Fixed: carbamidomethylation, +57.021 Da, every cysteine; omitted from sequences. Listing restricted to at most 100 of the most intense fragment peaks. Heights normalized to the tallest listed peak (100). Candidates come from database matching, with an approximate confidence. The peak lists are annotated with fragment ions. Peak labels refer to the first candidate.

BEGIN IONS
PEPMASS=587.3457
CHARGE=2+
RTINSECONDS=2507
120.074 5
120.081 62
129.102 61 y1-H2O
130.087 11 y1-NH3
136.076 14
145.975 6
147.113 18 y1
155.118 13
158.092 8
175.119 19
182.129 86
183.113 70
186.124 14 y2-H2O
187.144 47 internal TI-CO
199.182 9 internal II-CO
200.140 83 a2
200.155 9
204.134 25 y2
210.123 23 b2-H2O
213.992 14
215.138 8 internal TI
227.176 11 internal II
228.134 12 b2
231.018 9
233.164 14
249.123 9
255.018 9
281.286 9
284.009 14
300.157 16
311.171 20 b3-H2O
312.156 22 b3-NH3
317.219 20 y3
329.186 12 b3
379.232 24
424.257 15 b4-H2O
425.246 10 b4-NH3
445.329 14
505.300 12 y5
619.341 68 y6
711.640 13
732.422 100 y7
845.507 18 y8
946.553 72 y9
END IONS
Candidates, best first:
1. QVTIINSTLGK	0.99
Matched intensity: 61%
Bond coverage: 8 of 10
Protein: 2-amino-3-ketobutyrate coenzyme A ligase, mitochondrial (GCAT, O75600)
Protein's organism: Homo sapiens

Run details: The sample was prepared from Homo sapiens. Fragmented using HCD.